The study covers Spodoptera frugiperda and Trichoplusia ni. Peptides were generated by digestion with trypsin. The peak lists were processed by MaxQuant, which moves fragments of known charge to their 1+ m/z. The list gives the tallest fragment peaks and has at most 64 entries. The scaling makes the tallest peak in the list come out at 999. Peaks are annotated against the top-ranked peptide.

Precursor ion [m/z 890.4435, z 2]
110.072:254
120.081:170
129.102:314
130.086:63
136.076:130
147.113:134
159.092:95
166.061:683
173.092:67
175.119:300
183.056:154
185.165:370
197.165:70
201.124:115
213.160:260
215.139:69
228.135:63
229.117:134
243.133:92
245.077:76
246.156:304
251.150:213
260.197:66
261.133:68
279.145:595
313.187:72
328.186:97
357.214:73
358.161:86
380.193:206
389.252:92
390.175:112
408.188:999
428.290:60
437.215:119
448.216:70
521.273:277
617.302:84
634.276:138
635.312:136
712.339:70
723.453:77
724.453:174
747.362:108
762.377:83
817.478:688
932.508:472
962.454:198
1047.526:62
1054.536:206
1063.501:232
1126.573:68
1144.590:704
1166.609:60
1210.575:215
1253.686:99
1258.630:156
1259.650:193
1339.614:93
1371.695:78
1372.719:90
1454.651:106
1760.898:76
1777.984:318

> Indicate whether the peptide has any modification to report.
Negative.

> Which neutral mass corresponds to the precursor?
The m/z less the proton mass (1.00728), all multiplied by 2, is 1778.872 Da.

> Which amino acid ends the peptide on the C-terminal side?
It is arginine (R).

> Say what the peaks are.
y1+ 175.119
y2+ 246.156
y4+ 448.216
y6+ 634.276
y7+ 747.362
y9+ 962.454
y10+ 1063.501
y11+ 1210.575
y12+ 1339.614
y13+ 1454.651
b2+ 213.160
a2+ 185.165
int. VLD 328.186
int. LDE 358.161
imm(F) 120.081

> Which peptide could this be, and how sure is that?
LVLDEFTSQLGESDAR
Confidence: 99%